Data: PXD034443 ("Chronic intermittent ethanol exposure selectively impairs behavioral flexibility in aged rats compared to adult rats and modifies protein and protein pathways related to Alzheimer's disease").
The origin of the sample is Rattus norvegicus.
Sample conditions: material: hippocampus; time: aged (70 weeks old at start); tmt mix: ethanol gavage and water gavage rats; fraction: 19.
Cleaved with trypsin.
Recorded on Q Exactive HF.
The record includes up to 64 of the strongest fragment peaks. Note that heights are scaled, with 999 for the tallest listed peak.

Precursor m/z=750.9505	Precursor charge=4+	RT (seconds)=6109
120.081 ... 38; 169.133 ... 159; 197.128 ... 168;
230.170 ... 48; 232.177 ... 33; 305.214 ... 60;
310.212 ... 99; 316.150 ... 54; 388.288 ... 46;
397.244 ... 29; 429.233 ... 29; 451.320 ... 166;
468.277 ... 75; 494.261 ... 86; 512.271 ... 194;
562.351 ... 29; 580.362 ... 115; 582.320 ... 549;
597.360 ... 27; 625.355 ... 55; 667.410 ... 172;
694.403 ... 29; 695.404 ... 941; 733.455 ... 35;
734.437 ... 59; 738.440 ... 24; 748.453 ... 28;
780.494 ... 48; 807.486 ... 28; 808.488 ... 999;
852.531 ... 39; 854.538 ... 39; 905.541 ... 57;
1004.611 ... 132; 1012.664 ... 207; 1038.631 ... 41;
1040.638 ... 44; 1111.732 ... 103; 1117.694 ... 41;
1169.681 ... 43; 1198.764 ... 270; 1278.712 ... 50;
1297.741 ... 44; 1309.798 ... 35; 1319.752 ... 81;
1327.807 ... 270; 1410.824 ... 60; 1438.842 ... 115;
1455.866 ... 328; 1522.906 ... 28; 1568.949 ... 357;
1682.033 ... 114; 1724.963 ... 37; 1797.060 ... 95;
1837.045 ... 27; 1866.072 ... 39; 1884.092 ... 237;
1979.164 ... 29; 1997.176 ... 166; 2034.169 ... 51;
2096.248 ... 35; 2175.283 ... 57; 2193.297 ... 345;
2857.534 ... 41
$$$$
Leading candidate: [TMTpro]-YNIIPVLSDILQESVK[TMTpro]EK[TMTpro]
Certainty: near certain
Next best: nothing close
Mods: a TMTpro tag on the N-terminus, a TMTpro tag on K16 and a TMTpro tag on K18
Chemical formula: C119[13C]21H233N25[15N]6O39
Calculated monoisotopic mass: 2999.7729 Da
Mass error: +0.0 ppm
Cleavages seen: 17 of 17
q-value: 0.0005
Source protein: V-type proton ATPase subunit H (Atp6v1h, A0A8I5ZWI2)
Taxon: Rattus norvegicus
Measured neutral mass: 2999.773 Da
Residues the ladder does not order: none
Fragment matches: 169.133 (internal PV-CO), 197.128 (internal PV), 305.214 (tag ion), 310.212 (internal IPV), 316.150 (internal LSD), 397.244 (internal PVLS), 429.233 (internal LSDI), 451.320 (y1), 468.277 (b1), 512.271 (internal PVLSD), 562.351 (y2-H2O), 580.362 (y2), 582.320 (b2), 625.355 (internal PVLSDI), 667.410 (a3), 695.404 (b3), 748.453 (internal ESVK[TMTpro]), 780.494 (a4), 808.488 (b4), 905.541 (b5), 1004.611 (b6), 1012.664 (y3), 1111.732 (y4), 1117.694 (b7), 1198.764 (y5), 1309.798 (y6-H2O), 1319.752 (b9), 1327.807 (y6), 1438.842 (y7-NH3), 1455.866 (y7), 1568.949 (y8), 1682.033 (y9), 1797.060 (y10), 1866.072 (y11-H2O), 1884.092 (y11), 1979.164 (y12-H2O), 1997.176 (y12), 2096.248 (y13), 2175.283 (y14-H2O), 2193.297 (y14)